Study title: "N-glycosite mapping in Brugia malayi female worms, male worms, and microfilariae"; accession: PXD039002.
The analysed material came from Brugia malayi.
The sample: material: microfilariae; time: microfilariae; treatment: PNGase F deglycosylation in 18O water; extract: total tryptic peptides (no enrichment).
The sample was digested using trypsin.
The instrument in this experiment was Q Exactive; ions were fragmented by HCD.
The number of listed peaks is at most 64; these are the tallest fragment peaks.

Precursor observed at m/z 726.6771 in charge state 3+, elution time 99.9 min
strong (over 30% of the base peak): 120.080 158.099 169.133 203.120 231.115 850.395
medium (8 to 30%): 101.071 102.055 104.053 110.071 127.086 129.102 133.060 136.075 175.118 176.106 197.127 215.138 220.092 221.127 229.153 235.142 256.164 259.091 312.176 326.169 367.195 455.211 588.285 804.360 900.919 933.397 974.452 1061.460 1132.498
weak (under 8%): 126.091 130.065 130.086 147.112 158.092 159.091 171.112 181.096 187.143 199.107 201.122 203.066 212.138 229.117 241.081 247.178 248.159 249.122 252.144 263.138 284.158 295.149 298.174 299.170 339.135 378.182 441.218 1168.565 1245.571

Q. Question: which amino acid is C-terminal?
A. Arginine, i.e. R.

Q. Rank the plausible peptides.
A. MVFTPVEELAQETDFEHR (confidence 99%)

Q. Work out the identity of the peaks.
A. 101.071 immonium Q, 102.055 immonium E, 104.053 immonium M, 110.071 immonium H, 120.080 immonium F, 158.092 y_1-NH3, 169.133 internal PV-CO, 171.112 internal TP-CO, 175.118 y_1, 181.096 internal TP-H2O, 197.127 internal PV, 199.107 internal TP, 201.122 internal VE-CO, 203.120 a_2, 221.127 internal FT-CO, 229.117 internal VE, 231.115 b_2, 241.081 internal EE-H2O, 249.122 internal FT, 259.091 internal EE, 295.149 y_2-NH3, 298.174 internal TPV, 312.176 y_2, 326.169 internal PVE, 378.182 b_3, 441.218 y_3, 455.211 internal PVEE, 588.285 y_4, 804.360 y_6, 850.395 y_14++, 900.919 y_15++, 933.397 y_7, 974.452 y_16++, 1061.460 y_8, 1132.498 y_9, 1245.571 y_10

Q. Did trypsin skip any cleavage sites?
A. Zero.